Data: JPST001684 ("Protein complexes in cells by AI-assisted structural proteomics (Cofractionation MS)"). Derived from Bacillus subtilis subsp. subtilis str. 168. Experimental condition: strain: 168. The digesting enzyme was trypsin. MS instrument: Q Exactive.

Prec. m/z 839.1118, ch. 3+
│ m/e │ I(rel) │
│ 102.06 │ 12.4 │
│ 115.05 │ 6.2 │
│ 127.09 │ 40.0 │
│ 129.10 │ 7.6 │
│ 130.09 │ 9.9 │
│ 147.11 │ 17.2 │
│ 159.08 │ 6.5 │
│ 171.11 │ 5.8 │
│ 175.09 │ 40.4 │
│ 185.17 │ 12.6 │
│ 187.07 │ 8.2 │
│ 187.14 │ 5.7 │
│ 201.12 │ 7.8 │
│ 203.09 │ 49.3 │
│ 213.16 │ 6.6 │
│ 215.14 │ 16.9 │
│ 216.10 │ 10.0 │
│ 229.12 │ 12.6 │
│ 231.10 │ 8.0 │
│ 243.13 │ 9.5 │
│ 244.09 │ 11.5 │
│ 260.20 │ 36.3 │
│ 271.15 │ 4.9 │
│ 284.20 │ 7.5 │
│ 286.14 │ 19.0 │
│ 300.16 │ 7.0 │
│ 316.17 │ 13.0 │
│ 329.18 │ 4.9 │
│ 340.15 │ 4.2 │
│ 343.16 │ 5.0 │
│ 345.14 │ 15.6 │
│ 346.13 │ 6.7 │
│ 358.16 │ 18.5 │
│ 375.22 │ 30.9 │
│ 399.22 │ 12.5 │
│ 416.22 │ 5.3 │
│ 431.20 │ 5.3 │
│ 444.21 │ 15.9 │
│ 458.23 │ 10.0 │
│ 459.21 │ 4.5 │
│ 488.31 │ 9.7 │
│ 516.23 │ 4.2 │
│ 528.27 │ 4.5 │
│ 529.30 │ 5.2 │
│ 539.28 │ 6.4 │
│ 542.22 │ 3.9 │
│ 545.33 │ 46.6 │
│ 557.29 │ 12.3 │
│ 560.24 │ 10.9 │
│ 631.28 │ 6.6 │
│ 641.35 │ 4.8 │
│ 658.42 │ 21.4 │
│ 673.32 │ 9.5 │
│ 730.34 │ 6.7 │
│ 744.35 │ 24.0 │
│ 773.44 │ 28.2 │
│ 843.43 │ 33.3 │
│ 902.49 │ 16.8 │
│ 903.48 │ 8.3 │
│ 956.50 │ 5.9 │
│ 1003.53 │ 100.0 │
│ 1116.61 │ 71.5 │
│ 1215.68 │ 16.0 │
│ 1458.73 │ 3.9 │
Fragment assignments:
y1 147.11
y2 260.20
y3 375.22
y4 488.31
y5 545.33
y6 658.42
y7 773.44
y8 902.49
y9 1003.53
y10 1116.61
y11 1215.68
b2 203.09
b3 316.17
b5 560.24
b6 673.32
b7 744.35
b8 843.43
b9 956.50
y1-H2O 129.10
y1-NH3 130.09
b5-H2O 542.22
a2 175.09
internal GG 115.05
internal TG 159.08
internal AV 171.11
internal VL-CO 185.17
internal GE 187.07
internal LT-CO 187.14
internal DI-CO 201.12
internal VL 213.16
internal LT 215.14
internal TGG 216.10
internal DI 229.12
internal TE 231.10
internal LE 243.13
internal GGE 244.09
internal IAV 284.20
internal GEV 286.14
internal DIA 300.16
internal LTGG 329.18
internal LED-H2O 340.15
internal GGEV 343.16
internal TGGE 345.14
internal TED 346.13
internal LED 358.16
internal DIAV 399.22
internal ITED 459.21
immonium E 102.06
Assignment: AMLEDIAVLTGGEVITEDLGLDLK (99%)
Modified residues: none; Formula: C110H187N25O39S; Mass error: -0.1 ppm; Intensity explained: 85%; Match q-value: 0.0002; Protein: Chaperonin GroEL (groEL, P28598); Residues: 285-308; Organism: Bacillus subtilis